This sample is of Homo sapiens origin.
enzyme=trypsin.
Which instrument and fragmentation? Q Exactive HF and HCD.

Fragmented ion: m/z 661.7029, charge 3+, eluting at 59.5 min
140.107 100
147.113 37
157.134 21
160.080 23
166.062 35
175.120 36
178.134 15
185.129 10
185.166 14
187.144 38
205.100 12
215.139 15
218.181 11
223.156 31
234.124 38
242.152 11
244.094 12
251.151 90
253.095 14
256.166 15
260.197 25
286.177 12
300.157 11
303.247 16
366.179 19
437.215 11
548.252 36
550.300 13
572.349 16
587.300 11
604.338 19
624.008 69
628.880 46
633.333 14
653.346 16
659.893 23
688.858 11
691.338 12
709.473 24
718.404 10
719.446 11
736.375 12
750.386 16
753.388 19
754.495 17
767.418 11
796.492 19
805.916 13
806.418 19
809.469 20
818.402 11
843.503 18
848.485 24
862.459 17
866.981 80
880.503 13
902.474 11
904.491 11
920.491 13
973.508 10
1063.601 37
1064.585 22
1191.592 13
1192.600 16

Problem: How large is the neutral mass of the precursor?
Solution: Computed: 1982.087 Da. Method: (m/z − 1.00728) × 3.

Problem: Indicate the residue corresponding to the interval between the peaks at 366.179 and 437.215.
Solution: The step is 71.036; alanine (A) has residue mass 71.037 and matches it.

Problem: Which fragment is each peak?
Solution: y1 +K at 147.113; y2 +I at 260.197; y3^2+ +I at 187.144; y6 +FAQ at 719.446; y7 +E at 848.485; y11^2+ at 659.893; y14^2+ +ALD at 809.469; y15^2+ +D at 866.981; y16^3+ +H at 624.008; b2 +LH at 251.151; b3 +D at 366.179; b4 +A at 437.215; b5 +L at 550.300; b7 +DA at 736.375; b8 +K(+56.03) at 920.491; b14^2+ at 805.916; b15^2+ +I at 862.459; b8-H2O at 902.474; a2 at 223.156; internal DAL at 300.157; b14^2+ iso1 at 806.418

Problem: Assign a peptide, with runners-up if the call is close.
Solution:
1. LHDALDAK(+56.03)SKEFAQIIK - probable, 90%